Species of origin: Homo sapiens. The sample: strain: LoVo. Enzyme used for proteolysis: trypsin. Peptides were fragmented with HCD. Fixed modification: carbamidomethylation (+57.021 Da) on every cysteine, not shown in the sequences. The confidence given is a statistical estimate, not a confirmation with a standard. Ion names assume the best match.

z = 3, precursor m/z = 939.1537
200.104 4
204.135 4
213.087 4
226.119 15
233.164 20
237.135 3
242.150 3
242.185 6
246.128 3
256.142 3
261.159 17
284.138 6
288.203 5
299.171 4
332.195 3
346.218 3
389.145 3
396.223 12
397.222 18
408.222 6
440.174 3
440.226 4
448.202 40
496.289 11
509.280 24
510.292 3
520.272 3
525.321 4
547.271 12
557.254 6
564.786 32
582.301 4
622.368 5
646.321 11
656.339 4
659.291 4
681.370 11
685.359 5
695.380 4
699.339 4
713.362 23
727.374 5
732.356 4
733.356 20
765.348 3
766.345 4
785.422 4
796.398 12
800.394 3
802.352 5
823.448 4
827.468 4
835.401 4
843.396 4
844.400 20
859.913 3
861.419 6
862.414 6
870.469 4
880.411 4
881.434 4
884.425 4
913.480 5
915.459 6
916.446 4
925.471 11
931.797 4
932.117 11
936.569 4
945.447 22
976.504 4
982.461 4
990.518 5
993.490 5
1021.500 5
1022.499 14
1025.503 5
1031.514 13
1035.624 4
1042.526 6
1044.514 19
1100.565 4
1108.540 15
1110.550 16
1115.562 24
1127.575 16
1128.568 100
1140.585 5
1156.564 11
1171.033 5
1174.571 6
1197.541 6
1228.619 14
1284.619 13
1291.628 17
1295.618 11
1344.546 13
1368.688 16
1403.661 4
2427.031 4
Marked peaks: y4 (448.202), y5 (547.271), y6 (733.356), y7 (861.419), y9 (1031.514), y10 (1128.568), y10 2+ (564.786), y11 (1291.628), y11 2+ (646.321), b2 (242.185), b4 (525.321), b8 (936.569), b9 (1035.624), y7-H2O (843.396), y7-NH3 (844.400), y10-H2O (1110.550), int. VAQ (299.171), int. PGLQ (396.223), int. PWL (397.222), int. PWLV (496.289), int. PGLQW (582.301), int. PGLQWV (681.370)
Shortlist:
1) LKPWLVAQVNSCQYPGLQWVN(deam)GEK, probable, 90%
PTMs: deamidation on N21
Chemical formula: C129H195N33O36S
Precursor error: +8.1 ppm
Intensity explained: 39%
Protein's organism: Homo sapiens
Neutral mass: 2814.439 Da
Order not fixed by the main ion series: L1-K2, P3-W4, L5-Q8, N10-Q13, G16-L17, N21-K24